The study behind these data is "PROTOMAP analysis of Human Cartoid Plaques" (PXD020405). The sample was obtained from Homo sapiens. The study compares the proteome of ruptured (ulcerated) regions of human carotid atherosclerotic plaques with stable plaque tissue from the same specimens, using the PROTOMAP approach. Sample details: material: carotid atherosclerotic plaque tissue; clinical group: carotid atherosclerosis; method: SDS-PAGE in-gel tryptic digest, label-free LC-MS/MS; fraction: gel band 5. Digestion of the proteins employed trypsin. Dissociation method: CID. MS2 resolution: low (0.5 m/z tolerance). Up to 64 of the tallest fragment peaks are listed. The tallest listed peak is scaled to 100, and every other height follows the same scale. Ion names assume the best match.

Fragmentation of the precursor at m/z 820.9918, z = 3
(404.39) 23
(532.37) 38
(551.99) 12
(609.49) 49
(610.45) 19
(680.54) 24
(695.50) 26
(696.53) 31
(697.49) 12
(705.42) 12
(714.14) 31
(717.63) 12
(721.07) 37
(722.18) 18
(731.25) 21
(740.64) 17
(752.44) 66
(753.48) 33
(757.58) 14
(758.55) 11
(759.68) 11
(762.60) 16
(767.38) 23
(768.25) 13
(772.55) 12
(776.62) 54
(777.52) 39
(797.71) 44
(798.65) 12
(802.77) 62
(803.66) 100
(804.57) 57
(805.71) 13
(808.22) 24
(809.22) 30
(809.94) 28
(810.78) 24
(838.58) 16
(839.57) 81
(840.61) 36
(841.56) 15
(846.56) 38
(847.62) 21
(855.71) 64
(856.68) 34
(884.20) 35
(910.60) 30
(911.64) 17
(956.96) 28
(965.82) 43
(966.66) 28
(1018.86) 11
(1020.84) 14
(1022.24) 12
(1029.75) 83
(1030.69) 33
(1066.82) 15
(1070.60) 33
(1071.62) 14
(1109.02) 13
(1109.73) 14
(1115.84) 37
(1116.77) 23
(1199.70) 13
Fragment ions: 404.39 y4; 532.37 y5; 695.50 y6; 752.44 y7; 839.57 y8; 910.60 y9; 1070.60 y10; 1199.70 y11; 680.54 y12²⁺; 731.25 y13²⁺; 838.58 b8; 551.99 b10²⁺; 696.53 b12²⁺; 776.62 b13²⁺; 855.71 b15²⁺; 884.20 b16²⁺; 965.82 b17²⁺; 1029.75 b18²⁺; 1115.84 b20²⁺; 705.42 b7-H2O; 767.38 b13-H2O²⁺; 753.48 y7 M+1; 840.61 y8 M+1; 911.64 y9 M+1; 1071.62 y10 M+1
Candidates, best first:
  C[Propionamide]HPGTGVDYTC[Carbamidomethyl]EC[Carbamidomethyl]ASGYQGDGR: 60%
Observed mass: 2459.954 Da